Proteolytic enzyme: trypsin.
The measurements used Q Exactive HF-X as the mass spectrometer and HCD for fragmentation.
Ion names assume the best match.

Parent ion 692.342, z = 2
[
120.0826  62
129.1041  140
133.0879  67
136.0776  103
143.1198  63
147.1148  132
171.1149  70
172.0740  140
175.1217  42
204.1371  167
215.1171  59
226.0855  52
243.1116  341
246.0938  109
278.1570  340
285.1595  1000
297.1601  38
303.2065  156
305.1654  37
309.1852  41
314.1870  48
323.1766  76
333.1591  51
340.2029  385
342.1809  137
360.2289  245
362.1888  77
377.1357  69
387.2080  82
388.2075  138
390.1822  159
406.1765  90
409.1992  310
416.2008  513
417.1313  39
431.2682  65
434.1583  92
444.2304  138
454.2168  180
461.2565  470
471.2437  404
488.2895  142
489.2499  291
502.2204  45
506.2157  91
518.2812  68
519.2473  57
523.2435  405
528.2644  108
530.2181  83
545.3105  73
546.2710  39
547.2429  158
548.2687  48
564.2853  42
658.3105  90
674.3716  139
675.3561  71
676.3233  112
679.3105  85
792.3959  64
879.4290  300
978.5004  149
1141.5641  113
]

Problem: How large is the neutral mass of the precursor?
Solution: 1382.669 Da, i.e. (m/z − 1.00728) × 2.

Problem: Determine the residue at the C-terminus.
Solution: That is arginine (R).

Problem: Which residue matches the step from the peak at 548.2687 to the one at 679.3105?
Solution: Difference 131.0418, in line with methionine (M) (residue mass 131.0405).

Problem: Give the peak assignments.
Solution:
* 175.1217 = y1
* 548.2687 = y4
* 679.3105 = y5
* 792.3959 = y6
* 879.4290 = y7
* 978.5004 = y8
* 1141.5641 = y9
* 172.0740 = b2
* 243.1116 = b3
* 406.1765 = b4
* 226.0855 = b3-17
* 215.1171 = a3
* 136.0776 = imm. Y

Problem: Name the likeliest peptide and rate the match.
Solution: NGAYVSLMNQMR
Confidence in the match: 99%

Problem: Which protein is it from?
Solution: Thiol reductant ABC exporter subunit CydD (cydD, A0AAW8R6M4, Carnobacterium divergens), residues 563 to 574.

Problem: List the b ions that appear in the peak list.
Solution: b2, b3 and b4.